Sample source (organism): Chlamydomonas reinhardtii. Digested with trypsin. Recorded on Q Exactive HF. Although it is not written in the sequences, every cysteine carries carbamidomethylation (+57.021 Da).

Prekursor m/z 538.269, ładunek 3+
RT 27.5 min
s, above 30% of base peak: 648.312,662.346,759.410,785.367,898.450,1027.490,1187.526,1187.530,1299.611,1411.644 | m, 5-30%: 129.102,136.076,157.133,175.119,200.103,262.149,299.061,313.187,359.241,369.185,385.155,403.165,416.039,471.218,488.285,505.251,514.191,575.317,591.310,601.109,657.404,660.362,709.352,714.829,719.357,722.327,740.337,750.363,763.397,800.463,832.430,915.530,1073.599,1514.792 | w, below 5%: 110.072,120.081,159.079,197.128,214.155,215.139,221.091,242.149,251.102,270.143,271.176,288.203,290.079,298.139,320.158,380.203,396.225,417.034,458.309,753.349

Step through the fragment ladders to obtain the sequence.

Precursor at m/z 538.269 and 3+, hence neutral mass 1611.785 Da.

y ions: C-terminus first, starting mass water plus a proton (19.018):
y1 175.119: +156.101 = R
y2 288.203: +113.084 = L/I
y3 359.241: +71.038 = A
y4 488.285: +129.044 = E
y5 648.312: +160.027 = C(+57.02)
y6 785.367: +137.055 = H
y7 898.450: +113.083 = L/I
y8 1027.490: +129.040 = E
y9 1187.530: +160.040 = C(+57.02)
Delta (MH+ - last y): 425.26 = a gap, left open

The steps fix {425.26}CELHCEALR, where a mass stands for residues that they leave open. L = Leu or Ile.

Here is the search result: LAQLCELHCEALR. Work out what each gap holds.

Gap 425.26 -> LAQL (425.264)
Its calculated mass is 1611.786 Da, and the precursor gives 1611.785.

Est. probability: 99%
Annotation: {"imm(H)": 110.072, "a2": 157.133, "y1": 175.119, "internal-AQ": 200.103, "internal-QL-CO": 214.155, "internal-QL": 242.149, "y2-NH3": 271.176, "y2": 288.203, "internal-CE": 290.079, "b3": 313.187, "y3": 359.241, "internal-LCE-H2O": 385.155, "internal-LCE": 403.165, "y4": 488.285, "y8-H2O 2+": 505.251, "y5": 648.312, "y11 2+": 714.829, "y12 2+": 750.363, "y6": 785.367, "y7": 898.450, "y8": 1027.490, "y9": 1187.530, "y11-NH3": 1411.644}